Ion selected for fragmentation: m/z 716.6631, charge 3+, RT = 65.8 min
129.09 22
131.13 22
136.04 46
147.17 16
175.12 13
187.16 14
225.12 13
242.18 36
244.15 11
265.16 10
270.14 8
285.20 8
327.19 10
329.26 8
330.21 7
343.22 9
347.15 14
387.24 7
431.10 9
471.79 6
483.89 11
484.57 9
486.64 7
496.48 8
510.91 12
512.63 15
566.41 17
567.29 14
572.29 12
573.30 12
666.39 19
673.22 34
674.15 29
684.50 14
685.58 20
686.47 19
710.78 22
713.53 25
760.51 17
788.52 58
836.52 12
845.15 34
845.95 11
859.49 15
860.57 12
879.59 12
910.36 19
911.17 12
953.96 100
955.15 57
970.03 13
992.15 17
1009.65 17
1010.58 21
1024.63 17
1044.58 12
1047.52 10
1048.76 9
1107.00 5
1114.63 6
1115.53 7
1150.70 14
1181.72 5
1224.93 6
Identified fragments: 175.12 y1 | 347.15 y3 | 788.52 y13++ | 910.36 y15++ | 953.96 y16++ | 242.18 b2 | 329.26 b3 | 673.22 y17-H2O+++ | 225.12 b2-NH3 | 845.15 y14++ or b14++ | 710.78 prec-H2O+++ | 136.04 imm(Y)
Peptide: IQSMLGNYDEMKDYIGDR, high, 90%
Calculated monoisotopic mass: 2146.9663 Da; Precursor error: +0.5 ppm; Backbone bonds with an ion: 5 of 17; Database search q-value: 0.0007; Protein match: AF4/FMR2 family member 4 (Aff4, Q9ESC8); Position in protein: 52-69; Species: Mus musculus; Precursor neutral mass: 2146.967 Da; Residues whose order the peaks leave open: I1-Q2, M4-L5, G6-I15, G16-D17

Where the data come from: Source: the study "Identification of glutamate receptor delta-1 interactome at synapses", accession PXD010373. The sample was taken from Mus musculus. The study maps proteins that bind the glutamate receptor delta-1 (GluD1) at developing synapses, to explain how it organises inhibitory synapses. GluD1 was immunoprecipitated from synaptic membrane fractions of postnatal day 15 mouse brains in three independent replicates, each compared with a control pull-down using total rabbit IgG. Digested with trypsin. Mass spectrometer Orbitrap Fusion Lumos, fragmentation HCD. Fragment masses are of low resolution, good to about 0.5 m/z.